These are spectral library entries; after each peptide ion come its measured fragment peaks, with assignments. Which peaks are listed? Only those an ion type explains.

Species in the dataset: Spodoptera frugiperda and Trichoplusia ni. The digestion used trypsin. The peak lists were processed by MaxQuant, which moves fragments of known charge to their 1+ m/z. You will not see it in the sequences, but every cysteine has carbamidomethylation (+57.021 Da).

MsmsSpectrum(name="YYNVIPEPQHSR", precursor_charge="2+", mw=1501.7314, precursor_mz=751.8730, ions={
    136.075: (10, "immonium Y"),
    186.123: (3, "int(NV-CO)"),
    214.118: (3, "int(NV)"),
    299.138: (9, "a2"),
    327.131: (8, "b2"),
    377.180: (3, "y6^2"),
    441.180: (30, "b3"),
    512.251: (3, "a4"),
    540.243: (8, "b4"),
    607.295: (3, "y5-NH3"),
    624.320: (18, "y5"),
    833.385: (3, "y7-NH3"),
    850.417: (100, "y7"),
    963.501: (21, "y8"),
    1062.575: (3, "y9"),
    1176.605: (8, "y10")
})
Chance of being right: 0.99

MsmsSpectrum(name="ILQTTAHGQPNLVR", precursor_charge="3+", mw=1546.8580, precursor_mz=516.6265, ions={
    175.119: (7, "y1"),
    199.181: (44, "a2"),
    227.176: (10, "b2"),
    242.149: (5, "int(LQ)"),
    274.188: (2, "y2"),
    299.688: (2, "y5^2"),
    387.268: (2, "y3"),
    581.339: (2, "y5-NH3"),
    598.368: (35, "y5"),
    652.349: (30, "y12-H2O^2"),
    726.427: (5, "y6"),
    783.447: (59, "y7"),
    920.506: (53, "y8"),
    991.541: (24, "y9"),
    1092.590: (13, "y10"),
    1193.643: (47, "y11"),
    1303.686: (7, "y12-H2O"),
    1304.677: (100, "y12-NH3"),
    1321.700: (46, "y12"),
    1416.766: (5, "y13-H2O"),
    1434.781: (51, "y13")
})
Chance of being right: 0.99

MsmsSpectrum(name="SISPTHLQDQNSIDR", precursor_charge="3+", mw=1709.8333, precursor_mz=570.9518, ions={
    173.129: (81, "a2"),
    175.120: (4, "y1"),
    201.123: (17, "b2"),
    423.199: (4, "int(SPTH)"),
    604.304: (5, "y5"),
    613.302: (20, "y10^2"),
    712.348: (5, "y12^2"),
    732.365: (8, "y6"),
    847.377: (10, "y7"),
    958.437: (4, "y8-NH3"),
    975.442: (28, "y8"),
    1088.537: (24, "y9"),
    1493.713: (9, "y13-NH3"),
    1510.725: (100, "y13")
})
Chance of being right: 0.99

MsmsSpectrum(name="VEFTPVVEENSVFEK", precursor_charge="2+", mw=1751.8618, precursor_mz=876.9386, ions={
    120.081: (10, "immonium F"),
    147.113: (3, "y1"),
    169.134: (12, "int(PV-CO)"),
    197.128: (9, "int(PV)"),
    201.124: (15, "a2"),
    221.129: (6, "int(FT-CO)"),
    229.118: (48, "b2"),
    249.123: (13, "int(FT)"),
    258.145: (2, "y2-H2O"),
    296.197: (6, "int(PVV)"),
    360.157: (5, "int(EFT-H2O)"),
    376.187: (12, "b3"),
    378.168: (3, "int(EFT)"),
    423.227: (9, "y3"),
    425.241: (3, "int(PVVE)"),
    477.236: (5, "b4"),
    609.325: (2, "y5"),
    723.363: (4, "y6"),
    852.413: (8, "y7"),
    981.450: (26, "y8"),
    1080.523: (34, "y9"),
    1179.596: (7, "y10"),
    1276.641: (100, "y11"),
    1377.690: (8, "y12"),
    1524.764: (8, "y13")
})
Chance of being right: 0.99

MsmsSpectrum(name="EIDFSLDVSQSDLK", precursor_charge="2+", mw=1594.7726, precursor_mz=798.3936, ions={
    120.081: (50, "immonium F"),
    129.102: (9, "y1-H2O"),
    147.112: (8, "y1"),
    215.140: (86, "a2"),
    225.124: (14, "b2-H2O"),
    235.108: (17, "int(FS)"),
    243.134: (20, "b2"),
    260.199: (19, "y2"),
    340.151: (49, "b3-H2O"),
    358.161: (17, "b3"),
    462.255: (36, "y4"),
    677.353: (61, "y6"),
    776.416: (38, "y7"),
    891.448: (99, "y8"),
    1004.525: (67, "y9"),
    1091.562: (100, "y10"),
    1238.636: (17, "y11"),
    1353.658: (74, "y12")
})
Chance of being right: 0.99